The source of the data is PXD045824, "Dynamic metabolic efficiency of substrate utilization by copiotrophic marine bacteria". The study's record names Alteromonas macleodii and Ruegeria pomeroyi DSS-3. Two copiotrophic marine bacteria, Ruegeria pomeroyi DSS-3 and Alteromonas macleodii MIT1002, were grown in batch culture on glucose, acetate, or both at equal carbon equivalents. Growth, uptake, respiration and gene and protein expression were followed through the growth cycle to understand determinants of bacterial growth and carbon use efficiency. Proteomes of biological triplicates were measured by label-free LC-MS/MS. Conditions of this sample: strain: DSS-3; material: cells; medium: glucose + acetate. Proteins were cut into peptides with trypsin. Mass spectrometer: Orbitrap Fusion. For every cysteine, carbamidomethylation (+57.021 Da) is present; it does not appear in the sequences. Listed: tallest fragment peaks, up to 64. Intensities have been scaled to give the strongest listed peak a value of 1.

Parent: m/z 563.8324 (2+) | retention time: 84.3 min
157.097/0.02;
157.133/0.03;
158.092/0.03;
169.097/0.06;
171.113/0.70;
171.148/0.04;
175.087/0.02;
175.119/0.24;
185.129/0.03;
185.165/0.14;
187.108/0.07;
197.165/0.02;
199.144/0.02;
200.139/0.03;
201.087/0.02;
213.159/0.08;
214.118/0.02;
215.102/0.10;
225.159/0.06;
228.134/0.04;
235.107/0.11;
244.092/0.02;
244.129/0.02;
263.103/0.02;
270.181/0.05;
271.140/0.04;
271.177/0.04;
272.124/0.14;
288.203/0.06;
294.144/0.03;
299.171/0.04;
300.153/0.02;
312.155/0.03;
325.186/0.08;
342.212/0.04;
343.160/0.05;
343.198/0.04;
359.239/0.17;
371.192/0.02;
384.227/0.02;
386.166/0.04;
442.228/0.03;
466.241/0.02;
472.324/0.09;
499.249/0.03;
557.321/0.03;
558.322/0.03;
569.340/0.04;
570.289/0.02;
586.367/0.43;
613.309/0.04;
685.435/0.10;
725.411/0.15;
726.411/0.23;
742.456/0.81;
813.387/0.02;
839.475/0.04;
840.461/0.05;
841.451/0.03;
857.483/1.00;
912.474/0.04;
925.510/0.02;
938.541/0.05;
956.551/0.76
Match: AVVDGVNIAIR
Confidence: 99%
Other contenders: -
Elemental formula: C49H87N15O15
Calculated mass: 1125.6506 Da
Precursor mass error: -0.3 ppm
Bond coverage: 9 of 10
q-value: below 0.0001
Protein match: Large ribosomal subunit protein uL24 (rplX, Q5LW47)
Residues: 35-45
Protein's organism: Ruegeria pomeroyi
Marked peaks: 157.097 is internal-GV, 157.133 is internal-IA-CO, 158.092 is y1-NH3, 171.113 is b2, 171.148 is internal-VV-CO, 175.119 is y1, 185.129 is internal-IA, 187.108 is internal-VD-CO, 199.144 is internal-VV, 200.139 is internal-NI-CO, 214.118 is internal-VN, 215.102 is internal-VD, 228.134 is internal-NI, 270.181 is b3, 271.140 is internal-GVN, 271.177 is y2-NH3, 272.124 is internal-VDG, 288.203 is y2, 299.171 is internal-NIA, 342.212 is y3-NH3, 359.239 is y3, 371.192 is internal-VVDG, 386.166 is internal-DGVN, 442.228 is b5, 472.324 is y4, 569.340 is y5-NH3, 586.367 is y5, 685.435 is y6, 742.456 is y7, 840.461 is y8-NH3, 857.483 is y8, 938.541 is y9-H2O, 956.551 is y9